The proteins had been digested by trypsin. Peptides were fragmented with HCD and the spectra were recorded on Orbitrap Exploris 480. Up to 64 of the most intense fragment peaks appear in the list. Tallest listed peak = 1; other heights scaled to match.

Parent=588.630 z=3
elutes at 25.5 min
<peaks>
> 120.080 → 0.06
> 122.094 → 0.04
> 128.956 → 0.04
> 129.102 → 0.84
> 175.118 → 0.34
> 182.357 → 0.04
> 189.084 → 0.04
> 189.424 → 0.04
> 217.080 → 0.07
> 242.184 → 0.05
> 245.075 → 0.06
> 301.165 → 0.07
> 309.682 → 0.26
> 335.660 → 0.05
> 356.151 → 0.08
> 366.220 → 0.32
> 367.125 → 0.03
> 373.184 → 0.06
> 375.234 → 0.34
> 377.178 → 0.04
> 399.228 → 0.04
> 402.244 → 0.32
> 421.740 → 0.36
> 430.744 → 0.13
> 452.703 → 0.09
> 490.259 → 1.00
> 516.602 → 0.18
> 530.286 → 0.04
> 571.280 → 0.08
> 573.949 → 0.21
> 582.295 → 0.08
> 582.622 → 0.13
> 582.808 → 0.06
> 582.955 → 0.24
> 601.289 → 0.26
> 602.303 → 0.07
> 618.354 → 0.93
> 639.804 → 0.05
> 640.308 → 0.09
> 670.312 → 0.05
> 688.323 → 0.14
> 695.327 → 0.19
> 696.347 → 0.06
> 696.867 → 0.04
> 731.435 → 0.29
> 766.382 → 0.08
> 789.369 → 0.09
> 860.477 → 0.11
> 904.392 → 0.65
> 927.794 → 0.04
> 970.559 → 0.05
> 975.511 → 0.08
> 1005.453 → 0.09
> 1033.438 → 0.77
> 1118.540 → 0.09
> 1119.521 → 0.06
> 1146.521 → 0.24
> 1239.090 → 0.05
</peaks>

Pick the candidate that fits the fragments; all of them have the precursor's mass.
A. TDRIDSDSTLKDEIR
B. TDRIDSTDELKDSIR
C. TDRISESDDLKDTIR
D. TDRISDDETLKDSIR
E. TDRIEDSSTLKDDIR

B.

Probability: 99%
What each peak is:
m/z 490.259: y4
m/z 618.354: y5
m/z 1033.438: b9
m/z 904.392: b8
m/z 421.740: y7-H2O(2+)
m/z 175.118: y1
m/z 375.234: y3
m/z 366.220: y6(2+)
m/z 731.435: y6
m/z 601.289: b5
m/z 309.682: y5(2+)
m/z 1146.521: b10
m/z 582.955: precursor-NH3(3+)
m/z 695.327: b12(2+)
m/z 516.602: y13(3+)
m/z 688.323: b6
m/z 430.744: y7(2+)
m/z 582.622: precursor-H2O(3+)
m/z 860.477: y7
m/z 452.703: b8(2+)
m/z 789.369: b7
m/z 975.511: y8
m/z 356.151: b3-NH3
m/z 582.295: y10(2+)
m/z 217.080: b2
m/z 301.165: y5-NH3(2+)
m/z 373.184: b3
m/z 696.347: y12(2+)
m/z 245.075: int(DE)
m/z 242.184: int(LK)
m/z 670.312: b6-H2O
m/z 335.660: b6-H2O(2+)
m/z 639.804: y11(2+)
m/z 189.084: a2